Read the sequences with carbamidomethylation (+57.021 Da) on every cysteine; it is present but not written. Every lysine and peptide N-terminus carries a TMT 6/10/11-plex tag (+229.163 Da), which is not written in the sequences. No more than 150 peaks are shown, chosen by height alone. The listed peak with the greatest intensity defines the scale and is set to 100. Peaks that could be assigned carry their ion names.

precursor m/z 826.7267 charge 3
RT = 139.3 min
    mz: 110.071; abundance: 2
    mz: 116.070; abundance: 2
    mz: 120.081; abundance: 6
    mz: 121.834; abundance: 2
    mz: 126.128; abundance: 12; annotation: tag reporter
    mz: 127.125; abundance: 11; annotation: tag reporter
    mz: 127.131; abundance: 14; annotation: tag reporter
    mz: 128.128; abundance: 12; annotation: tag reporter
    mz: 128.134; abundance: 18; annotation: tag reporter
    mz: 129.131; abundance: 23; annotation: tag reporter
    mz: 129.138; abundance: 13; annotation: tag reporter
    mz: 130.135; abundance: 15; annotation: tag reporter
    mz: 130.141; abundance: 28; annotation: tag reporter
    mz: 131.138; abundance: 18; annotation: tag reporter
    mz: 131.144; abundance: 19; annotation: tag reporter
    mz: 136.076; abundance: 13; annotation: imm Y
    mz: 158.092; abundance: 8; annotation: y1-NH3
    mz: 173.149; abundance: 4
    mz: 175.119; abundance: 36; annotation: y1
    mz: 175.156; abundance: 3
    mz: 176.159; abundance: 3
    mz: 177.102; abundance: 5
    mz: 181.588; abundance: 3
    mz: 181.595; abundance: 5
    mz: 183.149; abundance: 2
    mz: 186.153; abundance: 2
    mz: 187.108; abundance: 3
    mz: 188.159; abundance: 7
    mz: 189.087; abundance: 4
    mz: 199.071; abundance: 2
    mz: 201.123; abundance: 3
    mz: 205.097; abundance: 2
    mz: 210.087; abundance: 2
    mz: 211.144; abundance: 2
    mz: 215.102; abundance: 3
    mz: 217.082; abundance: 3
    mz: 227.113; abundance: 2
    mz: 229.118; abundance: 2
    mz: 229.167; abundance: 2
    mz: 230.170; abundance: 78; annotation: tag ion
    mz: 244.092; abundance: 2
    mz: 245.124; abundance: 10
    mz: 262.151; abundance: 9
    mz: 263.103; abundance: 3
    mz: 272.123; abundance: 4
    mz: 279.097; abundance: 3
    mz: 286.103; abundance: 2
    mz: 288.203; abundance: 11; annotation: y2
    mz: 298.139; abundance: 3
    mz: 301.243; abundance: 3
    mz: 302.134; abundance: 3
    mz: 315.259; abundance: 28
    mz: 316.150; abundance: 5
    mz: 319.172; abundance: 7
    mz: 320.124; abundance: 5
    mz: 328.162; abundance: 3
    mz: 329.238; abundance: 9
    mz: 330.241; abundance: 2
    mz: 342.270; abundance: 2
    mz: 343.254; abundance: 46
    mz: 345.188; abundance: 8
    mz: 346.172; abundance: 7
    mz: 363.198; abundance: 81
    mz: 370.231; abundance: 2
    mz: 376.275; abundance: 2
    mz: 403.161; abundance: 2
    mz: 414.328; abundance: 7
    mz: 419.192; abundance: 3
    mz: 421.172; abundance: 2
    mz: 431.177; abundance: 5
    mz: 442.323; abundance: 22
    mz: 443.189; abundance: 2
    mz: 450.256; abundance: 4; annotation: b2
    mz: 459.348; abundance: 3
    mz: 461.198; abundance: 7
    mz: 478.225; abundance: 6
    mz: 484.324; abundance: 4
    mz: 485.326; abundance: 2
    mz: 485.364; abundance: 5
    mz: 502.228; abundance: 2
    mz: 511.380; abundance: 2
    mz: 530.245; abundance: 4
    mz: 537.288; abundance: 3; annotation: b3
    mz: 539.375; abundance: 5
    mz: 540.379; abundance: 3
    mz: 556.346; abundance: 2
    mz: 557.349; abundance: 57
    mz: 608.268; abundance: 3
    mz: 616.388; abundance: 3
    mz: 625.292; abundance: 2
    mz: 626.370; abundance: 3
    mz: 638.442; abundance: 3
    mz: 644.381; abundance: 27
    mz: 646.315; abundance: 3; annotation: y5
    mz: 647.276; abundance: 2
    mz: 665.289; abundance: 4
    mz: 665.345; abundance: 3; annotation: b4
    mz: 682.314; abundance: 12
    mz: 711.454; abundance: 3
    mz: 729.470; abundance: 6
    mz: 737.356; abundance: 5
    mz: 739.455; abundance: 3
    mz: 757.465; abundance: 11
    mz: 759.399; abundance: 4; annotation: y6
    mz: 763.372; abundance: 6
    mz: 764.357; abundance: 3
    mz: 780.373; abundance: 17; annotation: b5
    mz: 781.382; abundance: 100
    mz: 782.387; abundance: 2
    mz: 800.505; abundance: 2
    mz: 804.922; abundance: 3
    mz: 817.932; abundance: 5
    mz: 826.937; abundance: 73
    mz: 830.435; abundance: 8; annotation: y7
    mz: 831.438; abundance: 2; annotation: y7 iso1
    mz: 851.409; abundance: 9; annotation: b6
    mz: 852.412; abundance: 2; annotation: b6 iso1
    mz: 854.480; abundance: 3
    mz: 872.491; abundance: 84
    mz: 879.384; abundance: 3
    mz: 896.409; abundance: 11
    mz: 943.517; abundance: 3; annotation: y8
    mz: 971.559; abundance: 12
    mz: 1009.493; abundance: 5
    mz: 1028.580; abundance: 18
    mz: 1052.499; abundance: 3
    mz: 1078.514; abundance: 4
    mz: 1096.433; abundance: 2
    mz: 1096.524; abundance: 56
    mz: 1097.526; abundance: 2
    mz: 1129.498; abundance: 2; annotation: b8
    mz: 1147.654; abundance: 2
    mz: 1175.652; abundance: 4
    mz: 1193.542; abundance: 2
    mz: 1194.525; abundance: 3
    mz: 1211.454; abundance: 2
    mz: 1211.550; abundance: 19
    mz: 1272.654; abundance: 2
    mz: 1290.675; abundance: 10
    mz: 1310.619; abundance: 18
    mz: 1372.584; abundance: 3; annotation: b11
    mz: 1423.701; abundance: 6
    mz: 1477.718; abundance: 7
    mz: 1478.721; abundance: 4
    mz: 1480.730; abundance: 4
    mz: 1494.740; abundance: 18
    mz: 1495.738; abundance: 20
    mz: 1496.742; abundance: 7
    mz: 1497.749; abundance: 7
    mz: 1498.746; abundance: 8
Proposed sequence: GYSQDAYDGADYIALNEDLR
Estimated probability: 0.45
Next best: GYSQDAYDGADYLALNEDLR (0.45)
The sequence fits with Ile and with Leu.
Neutral mass: 2477.158 Da
Probable second peptide in the scan: LVDSLDVGFDTSR (2+), giving y2 = 262.15; y3 = 363.20; b2 = 442.32; y4 = 478.23; b3 = 557.35; y5 = 625.29; b4 = 644.38; y6 = 682.31; b5 = 757.47; y7 = 781.38; b6 = 872.49; y8 = 896.41; b7 = 971.56; y9 = 1009.49; b8 = 1028.58; y10 = 1096.52; b9 = 1175.65; y11 = 1211.55; b10 = 1290.68; y12 = 1310.62

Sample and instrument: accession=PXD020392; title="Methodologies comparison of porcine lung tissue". The biological material was derived from Sus scrofa domesticus. Conditions of this sample: material: lung tissue; tmt mix: control and hydrogen sulfide inhalation lung samples; fraction: fraction 4. Proteolysis: trypsin. The instrument in this experiment was Orbitrap Fusion Lumos; ions were fragmented by HCD.